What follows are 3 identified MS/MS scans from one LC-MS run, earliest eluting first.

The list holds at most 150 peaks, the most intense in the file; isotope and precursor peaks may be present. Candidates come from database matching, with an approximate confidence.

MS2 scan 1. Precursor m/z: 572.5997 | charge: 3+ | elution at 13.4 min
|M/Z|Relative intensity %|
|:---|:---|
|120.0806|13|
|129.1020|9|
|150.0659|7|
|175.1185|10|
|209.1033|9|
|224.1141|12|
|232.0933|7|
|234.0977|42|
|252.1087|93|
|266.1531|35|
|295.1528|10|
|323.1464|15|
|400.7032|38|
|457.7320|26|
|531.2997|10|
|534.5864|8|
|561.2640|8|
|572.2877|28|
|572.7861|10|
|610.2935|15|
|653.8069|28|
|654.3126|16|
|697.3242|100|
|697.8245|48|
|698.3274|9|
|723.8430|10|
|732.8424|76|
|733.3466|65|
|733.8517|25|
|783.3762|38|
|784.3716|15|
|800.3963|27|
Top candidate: GGHASSGSFQPGDERAR - 90%
Theoretical neutral mass: 1714.7772 Da
Order not shown by the fragments: G7-Q10, P11-D13, E14-A16
Fragment assignments: 120.0806 -> imm. F, 175.1185 -> y(1), 209.1033 -> int(HA), 224.1141 -> a(3), 232.0933 -> int(SSG), 234.0977 -> b(3)-18, 252.1087 -> b(3), 266.1531 -> y(4)^2, 295.1528 -> a(4), 323.1464 -> b(4), 400.7032 -> y(7)^2, 531.2997 -> y(4), 534.5864 -> y(15)^3, 610.2935 -> y(11)^2, 653.8069 -> y(12)^2, 654.3126 -> y(12)^2+i, 697.3242 -> y(13)^2, 697.8245 -> y(13)^2+i, 698.3274 -> y(13)^2+2i, 723.8430 -> y(14)-18^2, 732.8424 -> y(14)^2, 733.3466 -> y(14)^2+i, 733.8517 -> y(14)^2+2i, 783.3762 -> y(7)-17, 800.3963 -> y(7)

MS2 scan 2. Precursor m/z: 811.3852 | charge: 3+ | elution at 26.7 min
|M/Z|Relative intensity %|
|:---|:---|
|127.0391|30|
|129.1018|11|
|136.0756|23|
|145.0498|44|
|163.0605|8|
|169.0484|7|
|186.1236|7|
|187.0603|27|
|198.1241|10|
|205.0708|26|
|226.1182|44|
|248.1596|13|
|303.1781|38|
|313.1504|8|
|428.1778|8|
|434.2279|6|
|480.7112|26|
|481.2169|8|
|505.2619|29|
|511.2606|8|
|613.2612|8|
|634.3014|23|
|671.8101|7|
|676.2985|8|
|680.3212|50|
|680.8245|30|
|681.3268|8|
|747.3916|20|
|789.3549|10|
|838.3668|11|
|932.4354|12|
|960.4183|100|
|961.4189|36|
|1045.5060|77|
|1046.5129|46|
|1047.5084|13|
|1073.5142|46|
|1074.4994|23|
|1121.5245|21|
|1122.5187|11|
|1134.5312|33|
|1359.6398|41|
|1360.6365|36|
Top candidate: PRGAEYDNGIPQSDNAIEAGETK - 90%
Theoretical neutral mass: 2431.1252 Da
Order not shown by the fragments: P1-E5, Y6-D7, N8-G9, P11-Q12, S13-A16, G20-E21, T22-K23
Fragment assignments: 129.1018 -> y(1)-18, 136.0756 -> imm. Y, 198.1241 -> int(PQ-28), 226.1182 -> int(PQ), 248.1596 -> y(2), 313.1504 -> int(PQS), 428.1778 -> int(PQSD), 434.2279 -> y(4), 480.7112 -> b(9)^2, 481.2169 -> b(9)^2+i, 505.2619 -> y(5), 511.2606 -> b(5), 613.2612 -> int(PQSDNA), 634.3014 -> y(6), 671.8101 -> y(13)-17^2, 680.3212 -> y(13)^2, 680.8245 -> y(13)^2+i, 681.3268 -> y(13)^2+2i, 747.3916 -> y(7), 789.3549 -> b(7), 960.4183 -> b(9), 961.4189 -> b(9)+i, 1045.5060 -> a(10), 1046.5129 -> a(10)+i, 1047.5084 -> a(10)+2i, 1073.5142 -> b(10), 1134.5312 -> y(11), 1359.6398 -> y(13), 1360.6365 -> y(13)+i

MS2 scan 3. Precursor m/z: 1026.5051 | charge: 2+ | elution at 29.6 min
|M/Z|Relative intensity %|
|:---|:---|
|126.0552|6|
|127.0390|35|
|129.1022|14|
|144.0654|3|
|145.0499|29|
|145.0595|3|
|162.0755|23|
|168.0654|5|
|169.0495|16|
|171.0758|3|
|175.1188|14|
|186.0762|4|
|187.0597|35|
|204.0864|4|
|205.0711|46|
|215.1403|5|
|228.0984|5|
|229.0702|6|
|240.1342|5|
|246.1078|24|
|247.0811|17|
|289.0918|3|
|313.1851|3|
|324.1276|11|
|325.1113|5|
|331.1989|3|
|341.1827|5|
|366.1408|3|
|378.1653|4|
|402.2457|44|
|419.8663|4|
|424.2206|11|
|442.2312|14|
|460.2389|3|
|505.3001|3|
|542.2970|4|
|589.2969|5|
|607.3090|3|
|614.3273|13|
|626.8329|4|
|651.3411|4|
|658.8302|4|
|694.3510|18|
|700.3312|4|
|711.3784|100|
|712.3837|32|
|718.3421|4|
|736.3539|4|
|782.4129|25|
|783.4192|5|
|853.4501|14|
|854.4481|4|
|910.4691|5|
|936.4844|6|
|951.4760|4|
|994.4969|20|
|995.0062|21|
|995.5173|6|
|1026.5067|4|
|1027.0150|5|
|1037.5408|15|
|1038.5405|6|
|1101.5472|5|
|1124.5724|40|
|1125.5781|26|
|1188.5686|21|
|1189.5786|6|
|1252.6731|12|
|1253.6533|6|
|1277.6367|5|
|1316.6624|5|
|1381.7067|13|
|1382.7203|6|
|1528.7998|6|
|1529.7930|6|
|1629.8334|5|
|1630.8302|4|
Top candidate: SGTLTFEKSTM[+15.9949]AAPPDNLR - 99%
Theoretical neutral mass: 2050.9994 Da
Order not shown by the fragments: S1-G2, L4-T5, T10-M11, P15-D16, N17-L18
Fragment assignments: 145.0595 -> b(2), 175.1188 -> y(1), 215.1403 -> int(TL), 228.0984 -> b(3)-18, 240.1342 -> int(AAP), 246.1078 -> b(3), 341.1827 -> b(4)-18, 378.1653 -> int(TFE), 402.2457 -> y(3), 442.2312 -> b(5)-18, 460.2389 -> b(5), 589.2969 -> b(6)-18, 607.3090 -> b(6), 614.3273 -> y(5), 626.8329 -> y(12)-64^2, 658.8302 -> y(12)^2, 694.3510 -> y(6)-17, 711.3784 -> y(6), 712.3837 -> y(6)+i, 718.3421 -> b(7)-18, 736.3539 -> b(7), 782.4129 -> y(7), 783.4192 -> y(7)+i, 853.4501 -> y(8), 854.4481 -> y(8)+i, 936.4844 -> y(9)-64, 951.4760 -> b(9), 1026.5067 -> precursor^2, 1027.0150 -> precursor^2+i, 1037.5408 -> y(10)-64, 1038.5405 -> y(10)-64+i, 1101.5472 -> y(10), 1124.5724 -> y(11)-64, 1125.5781 -> y(11)-64+i, 1188.5686 -> y(11), 1189.5786 -> y(11)+i, 1277.6367 -> b(13)-64, 1316.6624 -> y(12), 1381.7067 -> y(13)-64, 1382.7203 -> y(13)-64+i

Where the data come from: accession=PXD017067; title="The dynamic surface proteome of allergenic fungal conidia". Sample conditions: material: resting conidia. The proteins were cleaved with trypsin. Mass spectrometer: Q Exactive.